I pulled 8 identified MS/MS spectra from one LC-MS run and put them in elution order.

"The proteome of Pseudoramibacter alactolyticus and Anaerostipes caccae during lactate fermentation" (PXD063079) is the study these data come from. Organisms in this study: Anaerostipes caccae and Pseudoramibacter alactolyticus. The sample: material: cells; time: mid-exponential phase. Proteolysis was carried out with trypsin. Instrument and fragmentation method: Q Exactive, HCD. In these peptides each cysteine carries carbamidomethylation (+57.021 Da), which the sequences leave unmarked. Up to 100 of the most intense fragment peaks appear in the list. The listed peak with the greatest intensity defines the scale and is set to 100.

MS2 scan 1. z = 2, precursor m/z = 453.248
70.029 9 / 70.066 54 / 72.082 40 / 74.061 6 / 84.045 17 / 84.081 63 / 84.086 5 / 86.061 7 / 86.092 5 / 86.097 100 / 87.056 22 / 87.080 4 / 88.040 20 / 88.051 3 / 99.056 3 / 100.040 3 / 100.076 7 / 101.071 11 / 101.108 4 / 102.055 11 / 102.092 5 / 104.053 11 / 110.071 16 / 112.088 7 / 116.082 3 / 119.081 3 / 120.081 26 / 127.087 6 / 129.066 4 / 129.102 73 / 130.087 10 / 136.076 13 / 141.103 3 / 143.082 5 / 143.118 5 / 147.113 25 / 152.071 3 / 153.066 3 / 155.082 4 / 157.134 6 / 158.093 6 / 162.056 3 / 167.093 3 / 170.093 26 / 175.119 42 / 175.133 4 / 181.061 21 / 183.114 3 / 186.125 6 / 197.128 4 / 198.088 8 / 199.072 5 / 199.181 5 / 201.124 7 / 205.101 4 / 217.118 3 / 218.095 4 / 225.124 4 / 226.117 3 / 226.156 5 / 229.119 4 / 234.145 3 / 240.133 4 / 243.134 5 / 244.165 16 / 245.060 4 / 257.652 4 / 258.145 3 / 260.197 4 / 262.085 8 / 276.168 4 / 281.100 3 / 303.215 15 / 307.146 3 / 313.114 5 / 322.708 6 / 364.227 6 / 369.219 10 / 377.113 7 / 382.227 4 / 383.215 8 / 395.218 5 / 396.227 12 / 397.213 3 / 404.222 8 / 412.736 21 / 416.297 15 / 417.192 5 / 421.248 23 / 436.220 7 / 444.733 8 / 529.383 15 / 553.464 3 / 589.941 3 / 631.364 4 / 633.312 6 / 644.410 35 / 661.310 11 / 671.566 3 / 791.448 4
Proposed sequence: NM[+15.9949]DLIKR (0.99)
Modifications: oxidation on M2
Observed mass: 904.481 Da
Stretches of unproven order: none
Identified fragments: 84.081 -> immonium K-NH3 | 86.097 -> immonium L/I | 87.056 -> a1 | 88.040 -> immonium D | 101.108 -> immonium K | 104.053 -> immonium M | 112.088 -> immonium R-NH3 | 158.093 -> y1-NH3 | 175.119 -> y1 | 198.088 -> b2-CH4SO | 245.060 -> b2-NH3 | 262.085 -> b2 | 303.215 -> y2 | 313.114 -> b3-CH4SO | 322.708 -> y5++ | 364.227 -> y6-CH4SO++ | 377.113 -> b3 | 396.227 -> y6++ | 416.297 -> y3 | 421.248 -> parent-CH4SO++ | 444.733 -> parent-NH3++ | 529.383 -> y4 | 644.410 -> y5 | 791.448 -> y6

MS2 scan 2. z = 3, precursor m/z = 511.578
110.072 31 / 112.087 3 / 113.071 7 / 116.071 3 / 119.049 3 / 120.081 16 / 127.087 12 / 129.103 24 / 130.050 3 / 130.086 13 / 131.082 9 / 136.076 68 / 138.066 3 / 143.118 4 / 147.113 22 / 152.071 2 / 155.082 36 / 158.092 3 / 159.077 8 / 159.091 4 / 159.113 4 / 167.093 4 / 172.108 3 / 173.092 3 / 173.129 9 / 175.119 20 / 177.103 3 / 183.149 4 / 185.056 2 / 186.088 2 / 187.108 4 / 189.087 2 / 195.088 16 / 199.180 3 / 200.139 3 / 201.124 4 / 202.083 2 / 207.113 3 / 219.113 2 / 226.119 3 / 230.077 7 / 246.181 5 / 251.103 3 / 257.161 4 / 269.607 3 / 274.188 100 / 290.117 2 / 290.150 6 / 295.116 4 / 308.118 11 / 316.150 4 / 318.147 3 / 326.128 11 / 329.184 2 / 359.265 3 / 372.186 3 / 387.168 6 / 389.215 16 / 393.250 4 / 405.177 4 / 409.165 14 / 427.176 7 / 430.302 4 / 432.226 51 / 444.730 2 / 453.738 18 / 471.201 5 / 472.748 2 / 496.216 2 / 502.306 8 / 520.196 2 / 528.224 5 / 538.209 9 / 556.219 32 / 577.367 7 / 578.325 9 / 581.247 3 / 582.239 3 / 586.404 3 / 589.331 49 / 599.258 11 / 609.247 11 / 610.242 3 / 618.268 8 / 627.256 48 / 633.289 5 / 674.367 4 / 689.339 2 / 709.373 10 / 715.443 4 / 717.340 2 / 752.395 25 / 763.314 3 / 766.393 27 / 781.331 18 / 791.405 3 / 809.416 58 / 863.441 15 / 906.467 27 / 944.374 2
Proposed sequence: HGMTEAPGYSIDVR (0.99)
Modifications: none
Observed mass: 1531.712 Da
Stretches of unproven order: H1-G2, S10-I11
Identified fragments: 110.072 -> immonium H | 112.087 -> immonium R-NH3 | 127.087 -> PG-CO internal | 136.076 -> immonium Y | 155.082 -> PG internal | 158.092 -> y1-NH3 | 167.093 -> a2 | 173.129 -> SI-CO internal | 175.119 -> y1 | 195.088 -> b2 | 201.124 -> SI internal | 226.119 -> APG internal | 251.103 -> YS internal | 257.161 -> y2-NH3 | 269.607 -> b5-H2O++ | 274.188 -> y2 | 290.117 -> GMT internal | 308.118 -> b3-H2O | 316.150 -> SID internal | 318.147 -> PGY internal | 326.128 -> b3 | 372.186 -> y3-NH3 | 389.215 -> y3 | 405.177 -> PGYS internal | 409.165 -> b4-H2O | 427.176 -> b4 | 444.730 -> y8-H2O++ | 453.738 -> y8++ | 528.224 -> a5 | 538.209 -> b5-H2O | 556.219 -> b5 | 589.331 -> y5 | 599.258 -> a6 | 609.247 -> b6-H2O | 627.256 -> b6 | 633.289 -> PGYSID internal | 752.395 -> y6 | 763.314 -> b8-H2O | 781.331 -> b8 | 791.405 -> y7-H2O | 809.416 -> y7 | 906.467 -> y8

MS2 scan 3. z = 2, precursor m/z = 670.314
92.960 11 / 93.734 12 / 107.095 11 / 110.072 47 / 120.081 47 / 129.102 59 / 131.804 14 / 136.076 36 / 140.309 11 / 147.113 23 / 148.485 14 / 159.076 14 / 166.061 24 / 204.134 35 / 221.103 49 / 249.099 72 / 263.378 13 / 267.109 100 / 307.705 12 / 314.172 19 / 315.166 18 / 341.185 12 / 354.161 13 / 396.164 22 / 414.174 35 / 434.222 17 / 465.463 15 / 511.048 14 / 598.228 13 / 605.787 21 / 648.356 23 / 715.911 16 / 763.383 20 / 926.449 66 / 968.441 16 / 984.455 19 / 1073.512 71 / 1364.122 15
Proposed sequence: EHFYDTLTEGK (0.99)
Modifications: none
Observed mass: 1338.613 Da
Stretches of unproven order: T6-L7, T8-E9
Identified fragments: 110.072 -> immonium H | 120.081 -> immonium F | 129.102 -> y1-H2O | 136.076 -> immonium Y | 147.113 -> y1 | 204.134 -> y2 | 249.099 -> b2-H2O | 267.109 -> b2 | 315.166 -> y3-H2O | 396.164 -> b3-H2O | 414.174 -> b3 | 434.222 -> y4 | 605.787 -> y10++ | 648.356 -> y6 | 763.383 -> y7 | 926.449 -> y8 | 1073.512 -> y9

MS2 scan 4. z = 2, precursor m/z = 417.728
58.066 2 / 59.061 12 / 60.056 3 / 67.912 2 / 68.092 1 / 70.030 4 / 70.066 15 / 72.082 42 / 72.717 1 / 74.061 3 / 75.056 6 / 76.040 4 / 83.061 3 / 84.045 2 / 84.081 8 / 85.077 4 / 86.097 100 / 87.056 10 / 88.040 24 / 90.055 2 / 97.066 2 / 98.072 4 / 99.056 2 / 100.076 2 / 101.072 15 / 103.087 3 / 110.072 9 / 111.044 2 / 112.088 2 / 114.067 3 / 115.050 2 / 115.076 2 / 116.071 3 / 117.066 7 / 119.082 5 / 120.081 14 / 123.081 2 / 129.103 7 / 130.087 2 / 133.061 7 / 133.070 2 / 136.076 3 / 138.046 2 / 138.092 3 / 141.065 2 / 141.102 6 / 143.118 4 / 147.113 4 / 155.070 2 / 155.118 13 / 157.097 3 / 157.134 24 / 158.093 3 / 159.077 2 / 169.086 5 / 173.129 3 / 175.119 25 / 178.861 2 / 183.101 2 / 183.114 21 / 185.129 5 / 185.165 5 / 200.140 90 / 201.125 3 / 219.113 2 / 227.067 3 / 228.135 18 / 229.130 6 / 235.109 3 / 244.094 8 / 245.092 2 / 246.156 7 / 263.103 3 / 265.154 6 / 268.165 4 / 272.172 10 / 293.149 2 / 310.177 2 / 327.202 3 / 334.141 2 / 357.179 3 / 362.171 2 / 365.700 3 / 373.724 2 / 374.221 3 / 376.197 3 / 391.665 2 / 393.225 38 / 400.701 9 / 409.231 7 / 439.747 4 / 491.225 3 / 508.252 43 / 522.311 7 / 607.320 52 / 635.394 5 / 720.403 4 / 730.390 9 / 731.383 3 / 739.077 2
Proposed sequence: NLVDFAR (0.99)
Modifications: none
Observed mass: 833.441 Da
Stretches of unproven order: none
Identified fragments: 72.082 -> immonium V | 86.097 -> immonium L/I | 87.056 -> a1 | 88.040 -> immonium D | 112.088 -> immonium R-NH3 | 120.081 -> immonium F | 158.093 -> y1-NH3 | 175.119 -> y1 | 200.140 -> a2 | 219.113 -> FA internal | 228.135 -> b2 | 229.130 -> y2-NH3 | 235.109 -> DF-CO internal | 246.156 -> y2 | 263.103 -> DF internal | 310.177 -> b3-NH3 | 327.202 -> b3 | 334.141 -> DFA internal | 362.171 -> VDF internal | 376.197 -> y3-NH3 | 393.225 -> y3 | 491.225 -> y4-NH3 | 508.252 -> y4 | 607.320 -> y5 | 720.403 -> y6

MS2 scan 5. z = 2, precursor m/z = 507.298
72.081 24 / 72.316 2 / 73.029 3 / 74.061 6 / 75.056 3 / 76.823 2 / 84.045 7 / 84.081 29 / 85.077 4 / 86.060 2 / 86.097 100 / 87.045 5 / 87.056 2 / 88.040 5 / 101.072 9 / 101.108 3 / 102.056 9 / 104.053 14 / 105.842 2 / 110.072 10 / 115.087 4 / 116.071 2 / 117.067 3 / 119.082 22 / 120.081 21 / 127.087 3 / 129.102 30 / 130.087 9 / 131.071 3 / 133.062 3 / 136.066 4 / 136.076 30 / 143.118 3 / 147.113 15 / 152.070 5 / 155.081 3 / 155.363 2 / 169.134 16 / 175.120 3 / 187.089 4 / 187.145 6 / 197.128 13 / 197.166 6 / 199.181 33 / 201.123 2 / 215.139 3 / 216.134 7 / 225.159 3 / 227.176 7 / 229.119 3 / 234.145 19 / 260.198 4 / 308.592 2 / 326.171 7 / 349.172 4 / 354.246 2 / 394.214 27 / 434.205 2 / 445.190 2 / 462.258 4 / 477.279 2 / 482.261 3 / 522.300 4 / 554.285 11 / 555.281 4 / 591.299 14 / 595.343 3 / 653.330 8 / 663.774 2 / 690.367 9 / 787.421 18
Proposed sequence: LLPVEIDSK (0.99)
Modifications: none
Observed mass: 1012.581 Da
Stretches of unproven order: none
Identified fragments: 72.081 -> immonium V | 84.045 -> immonium E-H2O | 84.081 -> immonium K-NH3 | 86.097 -> immonium L/I | 88.040 -> immonium D | 101.108 -> immonium K | 102.056 -> immonium E | 129.102 -> y1-H2O | 130.087 -> y1-NH3 | 147.113 -> y1 | 169.134 -> PV-CO internal | 197.128 -> PV internal | 199.181 -> a2 | 201.123 -> VE-CO internal | 216.134 -> y2-H2O | 227.176 -> b2 | 229.119 -> VE internal | 234.145 -> y2 | 326.171 -> PVE internal | 349.172 -> y3 | 394.214 -> y7++ | 445.190 -> EIDS internal | 462.258 -> y4 | 554.285 -> PVEID internal | 591.299 -> y5 | 690.367 -> y6 | 787.421 -> y7

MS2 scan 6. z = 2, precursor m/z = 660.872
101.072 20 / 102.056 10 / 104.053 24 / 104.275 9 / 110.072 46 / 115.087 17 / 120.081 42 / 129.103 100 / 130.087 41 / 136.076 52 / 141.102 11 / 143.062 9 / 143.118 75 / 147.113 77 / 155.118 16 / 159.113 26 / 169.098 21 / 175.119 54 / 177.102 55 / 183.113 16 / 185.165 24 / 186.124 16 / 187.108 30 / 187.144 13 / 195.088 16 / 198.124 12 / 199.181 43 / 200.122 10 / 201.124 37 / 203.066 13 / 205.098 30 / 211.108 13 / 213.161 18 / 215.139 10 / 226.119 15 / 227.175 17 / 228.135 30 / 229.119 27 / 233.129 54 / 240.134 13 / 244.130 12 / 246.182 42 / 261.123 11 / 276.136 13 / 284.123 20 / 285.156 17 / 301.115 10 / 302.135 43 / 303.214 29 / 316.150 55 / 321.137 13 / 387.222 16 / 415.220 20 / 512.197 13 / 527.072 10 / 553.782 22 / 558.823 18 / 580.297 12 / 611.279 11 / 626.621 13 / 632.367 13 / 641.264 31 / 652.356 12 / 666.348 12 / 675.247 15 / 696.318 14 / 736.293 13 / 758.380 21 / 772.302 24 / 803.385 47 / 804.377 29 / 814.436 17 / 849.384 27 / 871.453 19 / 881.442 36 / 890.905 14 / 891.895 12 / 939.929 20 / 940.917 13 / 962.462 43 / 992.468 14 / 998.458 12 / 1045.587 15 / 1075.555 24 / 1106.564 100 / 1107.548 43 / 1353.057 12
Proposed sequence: GFAGDKCIILVK (0.99)
Modifications: only the fixed ones
Observed mass: 1319.729 Da
Stretches of unproven order: G4-I8
Identified fragments: 120.081 -> immonium F | 129.103 -> y1-H2O | 130.087 -> y1-NH3 | 147.113 -> y1 | 177.102 -> a2 | 205.098 -> b2 | 246.182 -> y2 | 276.136 -> b3 | 558.823 -> y10++ | 632.367 -> y11++ | 652.356 -> parent-NH3++ | 849.384 -> b8 | 962.462 -> b9 | 1045.587 -> y9 | 1075.555 -> b10

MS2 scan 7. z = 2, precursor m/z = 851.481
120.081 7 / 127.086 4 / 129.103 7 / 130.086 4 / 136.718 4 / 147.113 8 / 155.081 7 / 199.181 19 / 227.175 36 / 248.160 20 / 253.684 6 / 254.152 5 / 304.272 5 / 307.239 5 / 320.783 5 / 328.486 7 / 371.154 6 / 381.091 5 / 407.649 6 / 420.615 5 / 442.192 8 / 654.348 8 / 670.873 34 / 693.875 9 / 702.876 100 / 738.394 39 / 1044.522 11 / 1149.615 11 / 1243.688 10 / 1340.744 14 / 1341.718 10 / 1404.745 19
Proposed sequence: LLAPGTDAIKDM[+15.9949]VITK (0.90)
Modifications: oxidation on M12
Observed mass: 1700.947 Da
Stretches of unproven order: G5-T6, D7-V13
Identified fragments: 127.086 -> PG-CO internal | 129.103 -> y1-H2O | 130.086 -> y1-NH3 | 147.113 -> y1 | 155.081 -> PG internal | 199.181 -> a2 | 227.175 -> b2 | 248.160 -> y2 | 371.154 -> PGTD internal | 442.192 -> PGTDA internal | 654.348 -> y12++ | 670.873 -> y13-CH4SO++ | 693.875 -> y13-H2O++ | 702.876 -> y13++ | 738.394 -> y14++ | 1149.615 -> y10 | 1243.688 -> y12-CH4SO | 1340.744 -> y13-CH4SO | 1341.718 -> b13 | 1404.745 -> y13

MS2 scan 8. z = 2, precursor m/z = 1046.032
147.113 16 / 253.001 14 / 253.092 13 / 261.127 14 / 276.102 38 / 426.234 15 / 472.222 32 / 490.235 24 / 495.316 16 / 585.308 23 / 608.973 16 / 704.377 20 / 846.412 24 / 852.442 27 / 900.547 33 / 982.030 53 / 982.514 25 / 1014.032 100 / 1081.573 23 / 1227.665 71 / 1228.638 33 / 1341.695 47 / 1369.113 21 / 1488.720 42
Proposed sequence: GAM[+15.9949]LTIM[+15.9949]NPDDKAGLEAALK (0.90)
Modifications: oxidation on M3 and oxidation on M7
Observed mass: 2090.049 Da
Stretches of unproven order: G1-M3, L4-T5, P9-D11, K12-L19
Identified fragments: 147.113 -> y1 | 261.127 -> M[+15.9949]L internal | 276.102 -> b3 | 426.234 -> b5-CH4SO | 472.222 -> b5-H2O | 490.235 -> b5 | 585.308 -> b6-H2O | 900.547 -> y9 | 1014.032 -> parent-CH4SO++ | 1227.665 -> y12 | 1341.695 -> y13 | 1488.720 -> y14